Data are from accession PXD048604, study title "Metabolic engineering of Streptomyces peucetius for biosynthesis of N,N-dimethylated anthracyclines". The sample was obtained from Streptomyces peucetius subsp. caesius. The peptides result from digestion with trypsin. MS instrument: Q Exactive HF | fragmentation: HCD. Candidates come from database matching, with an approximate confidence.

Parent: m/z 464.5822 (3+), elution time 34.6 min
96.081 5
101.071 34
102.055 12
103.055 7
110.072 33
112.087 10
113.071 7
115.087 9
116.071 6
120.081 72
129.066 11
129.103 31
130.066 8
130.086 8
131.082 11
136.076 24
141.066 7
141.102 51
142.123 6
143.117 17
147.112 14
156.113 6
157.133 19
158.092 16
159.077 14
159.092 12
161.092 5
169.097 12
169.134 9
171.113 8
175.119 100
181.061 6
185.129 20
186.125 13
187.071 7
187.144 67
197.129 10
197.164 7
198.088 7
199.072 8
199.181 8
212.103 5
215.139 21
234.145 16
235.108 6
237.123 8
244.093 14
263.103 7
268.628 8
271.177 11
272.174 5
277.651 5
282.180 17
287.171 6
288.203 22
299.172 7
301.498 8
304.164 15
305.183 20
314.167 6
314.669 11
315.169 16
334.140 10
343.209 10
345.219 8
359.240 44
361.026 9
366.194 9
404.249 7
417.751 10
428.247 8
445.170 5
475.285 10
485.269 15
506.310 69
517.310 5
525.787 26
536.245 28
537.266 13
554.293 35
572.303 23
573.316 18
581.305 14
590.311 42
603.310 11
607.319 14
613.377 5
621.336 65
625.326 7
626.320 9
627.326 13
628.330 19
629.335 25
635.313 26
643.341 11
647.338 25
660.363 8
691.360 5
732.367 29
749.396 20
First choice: [Carbamidomethyl]-KLGESAQDFALR, probability 75% or [Carbamidomethyl]-KIGESAQDFALR, probability 10%
Labelled peaks for the leading candidate:
- 175.119: y1
- 120.081: Imm-F
- 506.310: y4
- 621.336: y5
- 141.102: b2-H2O^2
- 359.240: y3
- 554.293: b5-H2O
- 101.071: Imm-Q
- 732.367: y6-NH3
- 572.303: b5
- 288.203: y2
- 749.396: y6
- 282.180: b2-NH3
- 158.092: y1-NH3
- 485.269: b4
- 186.125: b1
- 102.055: Imm-E
- 271.177: y2-NH3
- 643.341: b6
- 334.140: int(DFA)
- 112.087: Imm-R-NH3
- 366.194: y6-H2O^2
- 626.320: b6-NH3
- 625.326: b6-H2O
- 277.651: b5-H2O^2